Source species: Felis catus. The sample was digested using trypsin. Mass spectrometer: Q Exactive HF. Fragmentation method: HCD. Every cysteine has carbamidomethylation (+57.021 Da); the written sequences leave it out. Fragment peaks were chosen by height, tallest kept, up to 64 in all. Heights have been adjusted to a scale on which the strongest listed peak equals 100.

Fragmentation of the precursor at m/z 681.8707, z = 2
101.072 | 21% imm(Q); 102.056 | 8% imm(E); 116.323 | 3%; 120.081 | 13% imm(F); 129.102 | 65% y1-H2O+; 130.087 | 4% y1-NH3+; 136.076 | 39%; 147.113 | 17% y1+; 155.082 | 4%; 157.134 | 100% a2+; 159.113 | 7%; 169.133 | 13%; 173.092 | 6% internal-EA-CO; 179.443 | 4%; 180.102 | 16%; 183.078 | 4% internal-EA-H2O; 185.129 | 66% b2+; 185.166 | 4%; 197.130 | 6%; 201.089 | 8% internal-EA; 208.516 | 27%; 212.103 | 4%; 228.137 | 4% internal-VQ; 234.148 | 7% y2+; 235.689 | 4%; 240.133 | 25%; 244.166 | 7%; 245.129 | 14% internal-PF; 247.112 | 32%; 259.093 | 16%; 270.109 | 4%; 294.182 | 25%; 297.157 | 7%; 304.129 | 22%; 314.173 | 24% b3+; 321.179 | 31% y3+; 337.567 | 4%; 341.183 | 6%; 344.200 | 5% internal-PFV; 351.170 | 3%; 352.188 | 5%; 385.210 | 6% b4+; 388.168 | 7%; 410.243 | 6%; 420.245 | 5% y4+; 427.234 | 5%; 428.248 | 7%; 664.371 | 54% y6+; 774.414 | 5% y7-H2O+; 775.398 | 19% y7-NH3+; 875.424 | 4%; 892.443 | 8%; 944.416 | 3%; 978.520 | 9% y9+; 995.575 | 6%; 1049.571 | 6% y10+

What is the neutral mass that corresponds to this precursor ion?
Applying (m/z − 1.00728) × 2 yields 1361.727 Da.

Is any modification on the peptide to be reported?
No reportable modification.

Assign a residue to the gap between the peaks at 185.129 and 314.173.
Spacing 129.044 -> glutamate (E), residue mass 129.043.

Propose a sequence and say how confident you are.
ALEASVQPFVSSK
Match confidence: firm

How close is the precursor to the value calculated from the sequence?
Expected m/z 681.8668; deviation +5.7 ppm.

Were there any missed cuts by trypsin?
No.

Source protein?
Enoyl-[acyl-carrier-protein] reductase, mitochondrial (MECR, A0ABI8A2H0), residues 280 to 292.